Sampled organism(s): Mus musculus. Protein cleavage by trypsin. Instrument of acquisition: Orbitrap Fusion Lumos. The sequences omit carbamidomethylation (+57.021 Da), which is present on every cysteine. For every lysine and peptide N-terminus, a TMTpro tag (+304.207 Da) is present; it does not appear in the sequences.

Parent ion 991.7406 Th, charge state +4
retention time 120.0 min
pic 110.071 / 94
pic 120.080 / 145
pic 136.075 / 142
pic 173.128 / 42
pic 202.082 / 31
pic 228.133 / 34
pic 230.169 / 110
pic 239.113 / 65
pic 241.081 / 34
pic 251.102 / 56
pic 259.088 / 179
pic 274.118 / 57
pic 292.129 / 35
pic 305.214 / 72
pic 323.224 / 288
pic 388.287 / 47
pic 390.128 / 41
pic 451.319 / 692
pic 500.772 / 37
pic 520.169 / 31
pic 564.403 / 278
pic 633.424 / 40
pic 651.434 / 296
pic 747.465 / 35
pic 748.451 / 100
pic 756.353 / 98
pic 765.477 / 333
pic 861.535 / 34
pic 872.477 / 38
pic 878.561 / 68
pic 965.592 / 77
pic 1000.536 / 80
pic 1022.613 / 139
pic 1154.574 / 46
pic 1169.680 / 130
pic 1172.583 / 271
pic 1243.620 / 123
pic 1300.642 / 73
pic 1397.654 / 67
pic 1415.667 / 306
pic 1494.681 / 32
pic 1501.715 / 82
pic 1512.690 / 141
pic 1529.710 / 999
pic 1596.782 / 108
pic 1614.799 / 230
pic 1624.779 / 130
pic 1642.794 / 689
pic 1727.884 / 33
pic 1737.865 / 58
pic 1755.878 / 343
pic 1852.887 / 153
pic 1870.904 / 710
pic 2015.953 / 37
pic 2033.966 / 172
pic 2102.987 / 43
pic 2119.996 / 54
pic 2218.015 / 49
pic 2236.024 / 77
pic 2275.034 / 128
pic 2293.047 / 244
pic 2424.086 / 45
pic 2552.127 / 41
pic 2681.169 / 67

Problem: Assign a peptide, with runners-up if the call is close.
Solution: HTESIQGDAGDNILDYSDGMEEIFGSLNSLK
How sure: 99%

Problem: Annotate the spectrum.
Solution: imm(H) = 110.071, imm(F) = 120.080, imm(Y) = 136.075, int(NS) = 202.082, int(NI) = 228.133, int(YS) = 251.102, int(FGS-H2O) = 274.118, int(FGS) = 292.129, whole tag = 305.214, y1 = 451.319, b6 2+ = 500.772, y2 = 564.403, y3-H2O = 633.424, y3 = 651.434, y4-H2O = 747.465, y4-NH3 = 748.451, b12-H2O 2+ = 756.353, y4 = 765.477, y5-NH3 = 861.535, b5 = 872.477, y5 = 878.561, y6 = 965.592, b6 = 1000.536, y7 = 1022.613, b8-H2O = 1154.574, y8 = 1169.680, b8 = 1172.583, b9 = 1243.620, b10 = 1300.642, b11-H2O = 1397.654, b11 = 1415.667, a12 = 1501.715, b12-NH3 = 1512.690, b12 = 1529.710, a13 = 1614.799, b13-H2O = 1624.779, b13 = 1642.794, a14 = 1727.884, b14-H2O = 1737.865, b14 = 1755.878, b15-H2O = 1852.887, b15 = 1870.904, b16-H2O = 2015.953, b16 = 2033.966, b17-H2O = 2102.987, b18-H2O = 2218.015, b18 = 2236.024, b19-H2O = 2275.034, b19 = 2293.047, b20 = 2424.086

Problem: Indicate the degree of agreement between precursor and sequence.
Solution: The theoretical m/z is 991.7408, which gives an error of -0.2 ppm.

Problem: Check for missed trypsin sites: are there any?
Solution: No.

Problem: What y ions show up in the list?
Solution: y1, y2, y3, y4, y5, y6, y7 and y8.